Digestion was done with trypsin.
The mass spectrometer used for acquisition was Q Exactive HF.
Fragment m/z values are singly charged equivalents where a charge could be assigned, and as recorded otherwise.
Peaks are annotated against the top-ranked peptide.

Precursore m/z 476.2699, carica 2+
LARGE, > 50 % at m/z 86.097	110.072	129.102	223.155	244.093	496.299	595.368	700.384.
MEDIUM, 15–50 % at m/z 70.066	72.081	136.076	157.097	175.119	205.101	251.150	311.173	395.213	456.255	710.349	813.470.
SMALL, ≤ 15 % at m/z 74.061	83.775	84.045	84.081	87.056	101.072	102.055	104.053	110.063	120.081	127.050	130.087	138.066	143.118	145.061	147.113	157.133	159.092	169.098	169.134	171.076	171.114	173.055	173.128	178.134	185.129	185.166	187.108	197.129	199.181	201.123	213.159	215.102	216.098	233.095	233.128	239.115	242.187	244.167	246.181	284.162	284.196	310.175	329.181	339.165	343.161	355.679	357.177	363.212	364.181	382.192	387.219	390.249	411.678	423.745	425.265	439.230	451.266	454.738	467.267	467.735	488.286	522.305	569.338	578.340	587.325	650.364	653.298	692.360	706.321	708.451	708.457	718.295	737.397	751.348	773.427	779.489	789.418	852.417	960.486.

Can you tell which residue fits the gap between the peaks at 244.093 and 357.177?
That is a gap of 113.084, so it matches leucine or isoleucine (L/I) (residue mass 113.084).

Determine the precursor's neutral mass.
Result 950.525 Da; calc: (m/z − 1.00728) × 2.

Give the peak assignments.
imm(V) (72.081), imm(L/I) (86.097), imm(H) (110.072), internal-VA-CO (143.118), a(2) (145.061), internal-AI-CO (157.133), internal-VA (171.114), b(2) (173.055), y(1) (175.119), internal-AI (185.129), internal-IV-CO (185.166), internal-IV (213.159), a(3) (216.098), internal-LH-CO (223.155), b(3) (244.093), internal-LH (251.150), internal-AIV (284.196), a(4) (329.181), b(4)-H2O (339.165), b(4) (357.177), y(7)++ (390.249), y(3) (425.265), p-H2O++ (467.267), y(4) (496.299), y(5)-NH3 (578.340), y(5) (595.368), y(6) (708.451), y(7) (779.489)

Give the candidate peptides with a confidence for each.
GDAIVALHR
Probability: 0.99

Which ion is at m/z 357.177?
m/z: 357.177 | Ion: b(4) | Description: the first 4 residues (GDAI), charge 1+